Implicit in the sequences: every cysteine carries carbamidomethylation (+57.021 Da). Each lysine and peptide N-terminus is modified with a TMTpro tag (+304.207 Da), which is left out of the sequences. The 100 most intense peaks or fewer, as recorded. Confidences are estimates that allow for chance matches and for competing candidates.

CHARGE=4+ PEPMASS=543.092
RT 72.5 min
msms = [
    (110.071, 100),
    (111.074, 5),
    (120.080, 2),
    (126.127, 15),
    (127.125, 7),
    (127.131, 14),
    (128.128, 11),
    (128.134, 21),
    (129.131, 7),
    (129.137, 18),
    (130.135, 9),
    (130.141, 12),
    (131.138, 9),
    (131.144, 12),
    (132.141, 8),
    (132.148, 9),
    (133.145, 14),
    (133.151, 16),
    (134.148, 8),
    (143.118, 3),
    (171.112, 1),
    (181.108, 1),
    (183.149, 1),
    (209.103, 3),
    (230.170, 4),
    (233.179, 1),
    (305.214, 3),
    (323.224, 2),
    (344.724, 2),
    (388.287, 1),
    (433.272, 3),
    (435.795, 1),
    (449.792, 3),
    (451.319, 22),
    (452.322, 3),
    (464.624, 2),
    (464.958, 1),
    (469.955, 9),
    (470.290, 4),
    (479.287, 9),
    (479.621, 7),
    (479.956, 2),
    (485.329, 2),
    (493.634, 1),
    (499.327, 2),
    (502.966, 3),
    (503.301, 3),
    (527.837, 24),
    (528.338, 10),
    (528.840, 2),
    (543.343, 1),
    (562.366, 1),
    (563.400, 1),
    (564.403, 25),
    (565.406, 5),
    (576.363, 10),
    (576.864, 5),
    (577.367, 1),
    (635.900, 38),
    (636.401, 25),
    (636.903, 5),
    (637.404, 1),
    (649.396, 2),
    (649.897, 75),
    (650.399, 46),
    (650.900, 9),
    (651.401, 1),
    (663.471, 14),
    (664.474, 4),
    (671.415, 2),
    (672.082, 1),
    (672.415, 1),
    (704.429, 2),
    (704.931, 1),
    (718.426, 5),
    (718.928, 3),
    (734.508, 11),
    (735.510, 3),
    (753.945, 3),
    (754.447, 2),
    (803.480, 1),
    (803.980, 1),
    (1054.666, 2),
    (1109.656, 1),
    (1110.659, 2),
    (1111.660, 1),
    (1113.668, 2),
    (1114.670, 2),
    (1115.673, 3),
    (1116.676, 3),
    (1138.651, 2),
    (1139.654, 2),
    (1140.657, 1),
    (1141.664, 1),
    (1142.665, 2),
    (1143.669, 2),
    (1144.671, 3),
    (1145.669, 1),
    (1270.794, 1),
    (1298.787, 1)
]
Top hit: QVRPIVGPFHAVLK (near certain)
Modified residues: only the fixed ones; Chemical formula: C90[13C]14H171N23[15N]4O22; Calculated mass: 2168.3443 Da; Share of listed intensity explained: 82%; Backbone bonds with an ion: 11 of 13; Species: Homo sapiens; Measured neutral mass: 2168.339 Da
Assigned peaks:
110.071  immonium H
111.074  immonium H M+1
120.080  immonium F
126.127  reporter
127.125  reporter
127.131  reporter
128.128  reporter
128.134  reporter
129.131  reporter
129.137  reporter
130.135  reporter
130.141  reporter
131.138  reporter
131.144  reporter
132.141  reporter
132.148  reporter
133.145  reporter
133.151  reporter
134.148  reporter
143.118  internal AV-28
171.112  internal AV
181.108  internal HA-28
209.103  internal HA
305.214  whole tag
344.724  b3^2
433.272  b1
449.792  b5^2
451.319  y1
452.322  y1 M+1
479.287  b10^3
479.621  b10^3 M+1
479.956  b10^3 M+2
499.327  b6^2
502.966  b11^3
503.301  b11^3 M+1
527.837  b7^2
528.338  b7^2 M+1
528.840  b7^2 M+2
564.403  y2
565.406  y2 M+1
576.363  b8^2
576.864  b8^2 M+1
577.367  b8^2 M+2
649.897  b9^2
650.399  b9^2 M+1
650.900  b9^2 M+2
651.401  b9^2 M+3
663.471  y3
664.474  y3 M+1
671.415  b3-17
672.415  b3-17 M+1
718.426  b10^2
718.928  b10^2 M+1
734.508  y4
735.510  y4 M+1
753.945  b11^2
754.447  b11^2 M+1
803.480  b12^2
803.980  b12^2 M+1
1054.666  b7
1270.794  a9
1298.787  b9

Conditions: Organism: Homo sapiens. The proteins had been digested by trypsin. The instrument was Orbitrap Exploris 480, and the fragmentation method was HCD.